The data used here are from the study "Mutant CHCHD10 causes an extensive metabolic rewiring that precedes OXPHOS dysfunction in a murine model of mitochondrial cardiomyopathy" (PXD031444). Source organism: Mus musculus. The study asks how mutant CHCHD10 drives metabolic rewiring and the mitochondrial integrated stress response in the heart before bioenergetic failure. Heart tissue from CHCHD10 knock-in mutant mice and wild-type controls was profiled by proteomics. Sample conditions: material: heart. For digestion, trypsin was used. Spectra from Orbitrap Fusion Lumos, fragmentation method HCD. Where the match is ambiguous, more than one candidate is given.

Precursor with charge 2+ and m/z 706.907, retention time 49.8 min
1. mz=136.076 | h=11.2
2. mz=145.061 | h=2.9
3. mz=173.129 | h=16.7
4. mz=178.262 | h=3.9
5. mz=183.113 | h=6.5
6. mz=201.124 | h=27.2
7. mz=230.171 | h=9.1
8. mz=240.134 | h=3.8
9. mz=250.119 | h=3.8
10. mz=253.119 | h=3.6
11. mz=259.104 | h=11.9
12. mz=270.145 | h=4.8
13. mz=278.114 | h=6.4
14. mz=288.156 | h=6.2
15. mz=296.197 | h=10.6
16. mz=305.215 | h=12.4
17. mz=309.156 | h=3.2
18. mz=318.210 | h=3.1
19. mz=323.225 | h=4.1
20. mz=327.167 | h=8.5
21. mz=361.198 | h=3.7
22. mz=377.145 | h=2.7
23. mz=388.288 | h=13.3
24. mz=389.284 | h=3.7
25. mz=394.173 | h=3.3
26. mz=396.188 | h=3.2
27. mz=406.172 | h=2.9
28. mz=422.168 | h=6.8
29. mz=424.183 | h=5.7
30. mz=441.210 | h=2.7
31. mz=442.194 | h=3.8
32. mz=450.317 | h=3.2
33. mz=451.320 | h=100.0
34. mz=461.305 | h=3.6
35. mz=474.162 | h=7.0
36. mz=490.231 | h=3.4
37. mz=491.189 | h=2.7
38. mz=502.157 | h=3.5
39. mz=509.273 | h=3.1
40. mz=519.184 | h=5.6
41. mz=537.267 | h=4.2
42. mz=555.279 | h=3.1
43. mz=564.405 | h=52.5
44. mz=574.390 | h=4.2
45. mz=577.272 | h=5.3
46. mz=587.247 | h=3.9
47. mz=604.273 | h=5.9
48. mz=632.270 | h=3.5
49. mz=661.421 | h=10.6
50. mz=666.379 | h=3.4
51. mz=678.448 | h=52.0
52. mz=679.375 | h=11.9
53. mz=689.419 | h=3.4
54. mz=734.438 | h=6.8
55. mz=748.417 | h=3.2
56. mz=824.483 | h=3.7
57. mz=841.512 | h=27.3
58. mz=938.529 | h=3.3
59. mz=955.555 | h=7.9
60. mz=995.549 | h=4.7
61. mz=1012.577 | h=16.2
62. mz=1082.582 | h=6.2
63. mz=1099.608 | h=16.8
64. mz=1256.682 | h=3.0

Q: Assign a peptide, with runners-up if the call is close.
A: LSISGNYNLK(+304.21) (prob. 99%)

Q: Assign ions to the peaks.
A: y1 at 451.320, y2 at 564.405, y3 at 678.448, y4 at 841.512, b2 at 201.124, y7 at 1099.608, a2 at 173.129, y6 at 1012.577, tag ion at 305.215, int(SGN) at 259.104, Y immonium at 136.076, b3-H2O at 296.197, y3-NH3 at 661.421, y5 at 955.555, int(SGNY) at 422.168, b2-H2O at 183.113, int(NY) at 278.114, int(SIS) at 288.156, y7-NH3 at 1082.582, int(SIS-H2O) at 270.145, y6-NH3 at 995.549, int(NY-CO) at 250.119, y4-NH3 at 824.483, y5-NH3 at 938.529, b6-NH3 at 555.279, int(SG) at 145.061